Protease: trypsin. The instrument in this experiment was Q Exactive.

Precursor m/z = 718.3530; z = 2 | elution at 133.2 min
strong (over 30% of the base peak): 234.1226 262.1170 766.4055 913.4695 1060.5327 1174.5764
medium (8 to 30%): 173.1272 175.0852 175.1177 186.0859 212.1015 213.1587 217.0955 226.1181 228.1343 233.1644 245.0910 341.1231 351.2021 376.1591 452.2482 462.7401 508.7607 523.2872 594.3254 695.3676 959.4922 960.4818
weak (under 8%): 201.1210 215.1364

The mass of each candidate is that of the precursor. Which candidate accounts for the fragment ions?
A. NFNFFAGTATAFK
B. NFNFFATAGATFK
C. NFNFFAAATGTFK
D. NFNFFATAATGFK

The answer is D. Matching b and y ions: 7 for A, 9 for B, 8 for C and 11 for D.

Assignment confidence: 0.99
Assigned peaks: 351.2021 -> y3; 452.2482 -> y4; 523.2872 -> y5; 594.3254 -> y6; 695.3676 -> y7; 766.4055 -> y8; 913.4695 -> y9; 1060.5327 -> y10; 1174.5764 -> y11; 262.1170 -> b2; 376.1591 -> b3; 245.0910 -> b2-NH3; 234.1226 -> a2